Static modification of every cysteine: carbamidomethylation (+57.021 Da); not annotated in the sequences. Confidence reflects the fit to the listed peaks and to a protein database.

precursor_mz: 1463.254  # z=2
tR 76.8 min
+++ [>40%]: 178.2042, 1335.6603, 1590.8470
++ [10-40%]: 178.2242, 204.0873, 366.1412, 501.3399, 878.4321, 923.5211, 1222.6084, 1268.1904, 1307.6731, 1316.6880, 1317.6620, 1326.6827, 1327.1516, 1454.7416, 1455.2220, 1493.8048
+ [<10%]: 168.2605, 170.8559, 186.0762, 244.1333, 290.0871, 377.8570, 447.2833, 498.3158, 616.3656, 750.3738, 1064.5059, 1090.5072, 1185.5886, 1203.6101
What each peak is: 501.3399 [y4] | 616.3656 [y5 +D] | 923.5211 [y8 +HAV] | 1493.8048 [y13] | 1590.8470 [y14 +P] | 1203.6101 [y21^2] | 750.3738 [b6] | 878.4321 [b7 +Q] | 1064.5059 [b8 +W] | 1335.6603 [b11 +SAL] | 1316.6880 [y23-NH3^2] | 1317.6620 [b11-H2O] | 1307.6731 [a11] | 1454.7416 [p-NH3^2]
Peptide: YLDKTEQWSALPPETKDHAVDLIQK
ID confidence: 0.90
Other candidates: -
Formula: C132H205N33O42
Cleavages seen: 9 of 24
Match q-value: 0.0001
Precursor neutral mass: 2924.493 Da
Order taken from the database: Y1-K4, T5-E6, S9-L11, P13-D17, H18-V20, L22-K25

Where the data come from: The origin of the sample is Macaca mulatta. Recorded for this sample: material: depleted plasma; health: cortical injury of primary motor cortex; time: 14 days after injury (before second infusion). Protease: trypsin. The fragmentation method was HCD, and the measurements were made on Orbitrap Fusion Lumos.